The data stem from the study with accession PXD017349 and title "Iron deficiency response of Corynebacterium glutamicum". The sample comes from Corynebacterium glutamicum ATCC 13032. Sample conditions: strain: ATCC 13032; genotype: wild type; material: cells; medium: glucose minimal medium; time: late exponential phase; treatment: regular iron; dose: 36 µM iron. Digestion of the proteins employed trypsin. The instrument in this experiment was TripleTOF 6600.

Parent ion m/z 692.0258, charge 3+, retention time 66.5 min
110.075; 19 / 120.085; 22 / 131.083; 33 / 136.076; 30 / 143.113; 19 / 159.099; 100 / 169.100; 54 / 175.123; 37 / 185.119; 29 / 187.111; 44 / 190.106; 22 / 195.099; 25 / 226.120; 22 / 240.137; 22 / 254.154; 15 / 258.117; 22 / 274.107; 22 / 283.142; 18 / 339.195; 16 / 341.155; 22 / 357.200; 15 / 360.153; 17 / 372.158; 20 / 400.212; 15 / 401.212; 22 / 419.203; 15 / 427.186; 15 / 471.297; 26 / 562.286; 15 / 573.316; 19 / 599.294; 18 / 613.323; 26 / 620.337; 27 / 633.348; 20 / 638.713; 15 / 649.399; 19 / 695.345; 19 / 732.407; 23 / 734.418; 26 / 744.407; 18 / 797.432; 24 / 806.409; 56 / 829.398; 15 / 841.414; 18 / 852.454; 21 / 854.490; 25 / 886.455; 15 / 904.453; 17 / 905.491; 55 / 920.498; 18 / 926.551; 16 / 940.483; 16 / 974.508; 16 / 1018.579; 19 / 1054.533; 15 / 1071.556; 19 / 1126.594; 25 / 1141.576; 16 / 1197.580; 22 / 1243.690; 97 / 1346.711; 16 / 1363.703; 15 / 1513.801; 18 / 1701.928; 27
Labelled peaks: 1243.690 [y11]; 806.409 [y7]; 905.491 [y8]; 169.100 [b2-H2O]; 187.111 [b2]; 175.123 [y1]; 1701.928 [y15]; 274.107 [SAD internal]; 240.137 [b3-H2O]; 1018.579 [y9]; 1513.801 [y13]
Peptide: VSADSTNRPQIVDAANIFR
ID confidence: 90%
Chemical formula: C88H144N28O30
Error: -2.3 ppm
Backbone bonds with an ion: 8 of 18
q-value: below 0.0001
Taxon: Corynebacterium glutamicum
Stretches of unproven order: V1-S2, A3-D4, S5-T6, N7-R8, P9-Q10, D13-F18